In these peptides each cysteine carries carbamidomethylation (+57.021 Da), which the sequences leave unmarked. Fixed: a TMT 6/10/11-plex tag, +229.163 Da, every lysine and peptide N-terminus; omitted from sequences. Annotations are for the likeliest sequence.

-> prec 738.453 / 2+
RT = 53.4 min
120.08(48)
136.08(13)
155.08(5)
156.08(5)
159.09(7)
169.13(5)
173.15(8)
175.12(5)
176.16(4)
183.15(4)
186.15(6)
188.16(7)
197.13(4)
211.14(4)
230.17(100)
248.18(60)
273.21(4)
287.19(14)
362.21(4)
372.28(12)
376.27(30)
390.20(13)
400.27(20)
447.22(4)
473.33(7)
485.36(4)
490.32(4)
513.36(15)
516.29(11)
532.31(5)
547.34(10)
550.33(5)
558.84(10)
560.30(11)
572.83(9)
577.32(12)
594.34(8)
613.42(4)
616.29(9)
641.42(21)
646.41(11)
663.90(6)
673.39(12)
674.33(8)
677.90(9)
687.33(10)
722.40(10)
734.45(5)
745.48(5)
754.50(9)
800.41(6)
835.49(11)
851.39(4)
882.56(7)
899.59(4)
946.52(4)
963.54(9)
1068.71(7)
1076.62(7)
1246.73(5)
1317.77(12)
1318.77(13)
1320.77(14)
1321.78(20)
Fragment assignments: 159.09 imm. W; 230.17 whole tag; 287.19 b1; 372.28 a2; 376.27 y1; 400.27 b2; 485.36 a3; 513.36 b3; 577.32 y2-NH3; 594.34 y2; 613.42 a4; 641.42 b4; 722.40 y3; 754.50 b5; 835.49 y4; 882.56 b6; 946.52 y5-NH3; 963.54 y5; 1076.62 y6
Hits:
1. GLLQLQW[+31.9898]K (90%)
Chemical formula: C63[13C]8H116N14[15N]2O17; Theoretical neutral mass: 1474.8913 Da; Backbone bonds with an ion: 7 of 7; From protein: Mitochondrial import receptor subunit TOM70 (TOMM70, O94826); Protein positions: 517-524; Observed mass: 1474.891 Da; Stretches of unproven order: none

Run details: The sample was taken from Homo sapiens. Sample details: strain: SaOS-2; material: osteosarcoma cells; tmt mix: MST4 overexpression and empty vector control, three replicates each. Cleavage enzyme: trypsin. The measurements used Orbitrap Fusion as the mass spectrometer and HCD for fragmentation.